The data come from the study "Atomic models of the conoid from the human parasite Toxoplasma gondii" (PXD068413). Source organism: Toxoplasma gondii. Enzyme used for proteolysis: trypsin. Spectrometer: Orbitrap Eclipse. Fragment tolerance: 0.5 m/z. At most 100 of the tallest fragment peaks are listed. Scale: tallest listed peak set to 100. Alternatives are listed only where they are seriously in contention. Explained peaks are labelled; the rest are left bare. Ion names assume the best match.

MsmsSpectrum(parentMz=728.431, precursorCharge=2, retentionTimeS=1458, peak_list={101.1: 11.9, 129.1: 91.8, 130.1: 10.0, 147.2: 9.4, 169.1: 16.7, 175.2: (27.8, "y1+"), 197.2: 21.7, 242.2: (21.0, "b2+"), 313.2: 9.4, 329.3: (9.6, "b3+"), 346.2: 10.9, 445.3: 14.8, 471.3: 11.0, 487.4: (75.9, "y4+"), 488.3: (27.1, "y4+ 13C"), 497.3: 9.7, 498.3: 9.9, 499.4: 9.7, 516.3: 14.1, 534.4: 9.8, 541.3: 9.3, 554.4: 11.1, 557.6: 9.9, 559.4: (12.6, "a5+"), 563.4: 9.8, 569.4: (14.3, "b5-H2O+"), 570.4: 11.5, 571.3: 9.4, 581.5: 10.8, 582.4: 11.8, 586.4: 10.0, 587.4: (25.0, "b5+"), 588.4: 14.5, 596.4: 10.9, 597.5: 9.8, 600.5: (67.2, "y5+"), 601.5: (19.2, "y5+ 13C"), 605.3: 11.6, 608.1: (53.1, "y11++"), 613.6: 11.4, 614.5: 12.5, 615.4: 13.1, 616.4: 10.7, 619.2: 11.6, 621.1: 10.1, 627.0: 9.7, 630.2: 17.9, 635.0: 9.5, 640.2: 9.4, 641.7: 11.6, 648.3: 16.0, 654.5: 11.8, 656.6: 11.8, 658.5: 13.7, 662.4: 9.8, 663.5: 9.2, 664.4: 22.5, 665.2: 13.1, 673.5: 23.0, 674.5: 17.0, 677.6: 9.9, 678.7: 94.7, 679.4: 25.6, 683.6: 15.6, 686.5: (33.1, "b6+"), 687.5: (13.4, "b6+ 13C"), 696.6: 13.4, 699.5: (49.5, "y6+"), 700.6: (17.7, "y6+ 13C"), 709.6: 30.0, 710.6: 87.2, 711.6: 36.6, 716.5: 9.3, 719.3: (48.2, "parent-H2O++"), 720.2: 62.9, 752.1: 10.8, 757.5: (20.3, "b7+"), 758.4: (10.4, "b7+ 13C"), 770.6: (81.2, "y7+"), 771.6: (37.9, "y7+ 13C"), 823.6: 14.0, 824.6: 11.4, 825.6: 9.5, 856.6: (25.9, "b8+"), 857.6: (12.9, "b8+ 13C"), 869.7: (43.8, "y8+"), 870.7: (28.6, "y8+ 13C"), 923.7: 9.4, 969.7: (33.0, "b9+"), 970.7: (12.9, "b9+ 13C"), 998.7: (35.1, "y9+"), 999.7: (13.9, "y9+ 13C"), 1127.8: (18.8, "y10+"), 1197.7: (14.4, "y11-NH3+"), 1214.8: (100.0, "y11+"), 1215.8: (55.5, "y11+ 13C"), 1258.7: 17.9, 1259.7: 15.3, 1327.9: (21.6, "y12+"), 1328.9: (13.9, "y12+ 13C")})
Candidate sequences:
* KISEEVAVIPSKR	confident, 99%
Modified residues: none
Molecular formula: C64H114N18O20
Theoretical neutral mass: 1454.8457 Da
Explained intensity: 49%
Cleavages seen: 10 of 12
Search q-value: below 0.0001
Protein match: Ribosomal protein RPS17 (RPS17, A0A125YWE8)
Neutral mass: 1454.847 Da
Stretches of unproven order: P10-K12